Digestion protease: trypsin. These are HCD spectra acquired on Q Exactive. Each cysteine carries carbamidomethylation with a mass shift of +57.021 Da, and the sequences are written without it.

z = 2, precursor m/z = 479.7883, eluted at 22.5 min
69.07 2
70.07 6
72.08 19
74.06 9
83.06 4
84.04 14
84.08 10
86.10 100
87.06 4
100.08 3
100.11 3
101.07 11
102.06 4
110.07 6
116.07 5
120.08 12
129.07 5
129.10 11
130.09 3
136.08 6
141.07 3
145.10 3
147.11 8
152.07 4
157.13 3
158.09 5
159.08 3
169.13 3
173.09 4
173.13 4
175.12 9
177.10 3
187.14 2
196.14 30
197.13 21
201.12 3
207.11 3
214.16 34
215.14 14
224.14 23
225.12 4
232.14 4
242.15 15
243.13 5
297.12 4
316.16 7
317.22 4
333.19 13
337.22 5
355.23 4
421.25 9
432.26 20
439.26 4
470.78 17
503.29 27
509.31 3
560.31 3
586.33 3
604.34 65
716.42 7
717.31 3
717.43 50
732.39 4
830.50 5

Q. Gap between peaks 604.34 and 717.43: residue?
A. The separation is 113.09, consistent with leucine or isoleucine (L/I) at residue mass 113.08.

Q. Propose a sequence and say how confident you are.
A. QLITAVTGR, 99%

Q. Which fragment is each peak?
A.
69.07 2 ?
70.07 6 ?
72.08 19 imm V
74.06 9 imm T
83.06 4 ?
84.04 14 imm Q-NH3
84.08 10 ?
86.10 100 imm L/I
87.06 4 ?
100.08 3 ?
100.11 3 ?
101.07 11 a1
102.06 4 ?
110.07 6 ?
116.07 5 ?
120.08 12 ?
129.07 5 ?
129.10 11 ?
130.09 3 ?
136.08 6 ?
141.07 3 internal TG-H2O
145.10 3 internal TA-CO
147.11 8 ?
152.07 4 ?
157.13 3 ?
158.09 5 y1-NH3
159.08 3 internal TG
169.13 3 ?
173.09 4 internal TA
173.13 4 internal VT-CO
175.12 9 y1
177.10 3 ?
187.14 2 internal IT-CO
196.14 30 ?
197.13 21 internal IT-H2O
201.12 3 internal VT
207.11 3 ?
214.16 34 a2
215.14 14 internal IT
224.14 23 b2-H2O
225.12 4 b2-NH3
232.14 4 y2
242.15 15 b2
243.13 5 ?
297.12 4 ?
316.16 7 y3-NH3
317.22 4 ?
333.19 13 y3
337.22 5 b3-H2O
355.23 4 b3
421.25 9 ?
432.26 20 y4
439.26 4 b4-NH3
470.78 17 precursor-H2O++
503.29 27 y5
509.31 3 b5-H2O
560.31 3 ?
586.33 3 y6-H2O
604.34 65 y6
716.42 7 ?
717.31 3 ?
717.43 50 y7
732.39 4 ?
830.50 5 ?

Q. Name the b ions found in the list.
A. b2 and b3.

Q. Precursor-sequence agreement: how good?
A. The error is +1.4 ppm relative to the theoretical m/z of 479.7876.